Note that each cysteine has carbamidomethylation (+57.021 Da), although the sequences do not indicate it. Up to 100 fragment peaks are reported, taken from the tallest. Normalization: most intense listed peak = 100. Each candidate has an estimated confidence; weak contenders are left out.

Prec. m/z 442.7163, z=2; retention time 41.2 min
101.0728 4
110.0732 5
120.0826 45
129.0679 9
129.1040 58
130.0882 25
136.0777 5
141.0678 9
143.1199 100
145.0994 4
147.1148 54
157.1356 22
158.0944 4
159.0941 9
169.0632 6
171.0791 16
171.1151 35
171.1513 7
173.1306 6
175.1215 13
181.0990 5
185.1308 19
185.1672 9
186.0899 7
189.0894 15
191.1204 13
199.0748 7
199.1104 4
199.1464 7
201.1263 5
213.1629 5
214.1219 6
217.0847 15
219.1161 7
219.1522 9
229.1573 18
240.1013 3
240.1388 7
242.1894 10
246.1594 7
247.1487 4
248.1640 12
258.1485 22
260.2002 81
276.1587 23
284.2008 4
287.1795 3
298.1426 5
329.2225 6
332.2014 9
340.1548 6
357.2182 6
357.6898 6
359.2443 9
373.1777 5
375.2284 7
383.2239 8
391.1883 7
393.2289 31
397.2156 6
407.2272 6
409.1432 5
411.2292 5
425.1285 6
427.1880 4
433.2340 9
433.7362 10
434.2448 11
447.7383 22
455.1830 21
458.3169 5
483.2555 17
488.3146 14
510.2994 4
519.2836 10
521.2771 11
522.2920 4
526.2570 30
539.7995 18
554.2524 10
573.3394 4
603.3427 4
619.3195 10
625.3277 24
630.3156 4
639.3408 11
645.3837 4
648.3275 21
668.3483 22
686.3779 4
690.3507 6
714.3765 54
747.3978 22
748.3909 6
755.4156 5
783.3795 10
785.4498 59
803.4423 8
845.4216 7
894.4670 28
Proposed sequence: TDFSWTK - very strong
Modified residues: none; Precursor mass error: +11.8 ppm; Bond coverage: 6 of 6; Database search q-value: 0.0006; Residues the ladder does not order: none
Assignments: {"immonium F": 120.0826, "y1-H2O": 129.1040, "y1-NH3": 130.0882, "y1": 147.1148, "immonium W": 159.0941, "a2": 189.0894, "b2-H2O": 199.0748, "b2": 217.0847, "y2": 248.1640, "y3": 434.2448, "y4": 521.2771, "y5": 668.3483, "y6": 783.3795}

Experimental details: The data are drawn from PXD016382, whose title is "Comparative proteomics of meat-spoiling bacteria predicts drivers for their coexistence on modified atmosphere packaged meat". Digestion: trypsin. Acquisition: HCD on Q Exactive HF-X.